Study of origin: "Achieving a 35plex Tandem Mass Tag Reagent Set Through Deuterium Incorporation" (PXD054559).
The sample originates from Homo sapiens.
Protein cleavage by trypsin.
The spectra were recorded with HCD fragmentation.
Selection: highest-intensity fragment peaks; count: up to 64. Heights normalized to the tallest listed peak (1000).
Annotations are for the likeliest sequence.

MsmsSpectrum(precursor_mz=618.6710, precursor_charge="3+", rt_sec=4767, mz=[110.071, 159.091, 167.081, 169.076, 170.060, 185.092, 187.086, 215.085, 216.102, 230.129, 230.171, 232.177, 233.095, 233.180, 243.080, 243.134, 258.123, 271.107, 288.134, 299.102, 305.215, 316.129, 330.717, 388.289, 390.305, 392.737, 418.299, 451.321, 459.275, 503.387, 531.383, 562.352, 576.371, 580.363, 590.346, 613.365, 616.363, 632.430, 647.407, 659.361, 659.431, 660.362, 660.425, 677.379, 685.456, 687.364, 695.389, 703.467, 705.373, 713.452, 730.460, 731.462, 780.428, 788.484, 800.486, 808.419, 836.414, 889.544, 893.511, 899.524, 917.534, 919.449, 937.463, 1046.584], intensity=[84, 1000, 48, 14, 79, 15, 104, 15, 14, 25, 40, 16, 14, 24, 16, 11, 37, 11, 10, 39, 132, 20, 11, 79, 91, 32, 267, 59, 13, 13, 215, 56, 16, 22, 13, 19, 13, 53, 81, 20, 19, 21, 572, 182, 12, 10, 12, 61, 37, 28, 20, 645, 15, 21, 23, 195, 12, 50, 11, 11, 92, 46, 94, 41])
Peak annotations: 451.321 = y1 +K(+304.21), 580.363 = y2 +E, 677.379 = y3 +N(-17.03), 808.419 = y4 +M, 937.463 = y5 +E, 418.299 = b1 +(+304.21)-I, 531.383 = b2 +L, 660.425 = b3 +E, 731.462 = b4 +A, 917.534 = b5 +W, 1046.584 = b6 +E, 562.352 = y2-H2O, 919.449 = y5-H2O, 713.452 = b4-H2O, 899.524 = b5-H2O, 390.305 = a1, 503.387 = a2, 632.430 = a3, 703.467 = a4, 889.544 = a5, 230.129 = internal AW-CO, 243.134 = internal LE, 258.123 = internal AW, 288.134 = internal WE-CO, 316.129 = internal WE, 159.091 = imm(W), 305.215 = cleaved tag
Candidate: (+304.21)-ILEAWEMN(-17.03)EK(+304.21)
Probability: 75%
Alternatives: none
Neutral mass: 1852.991 Da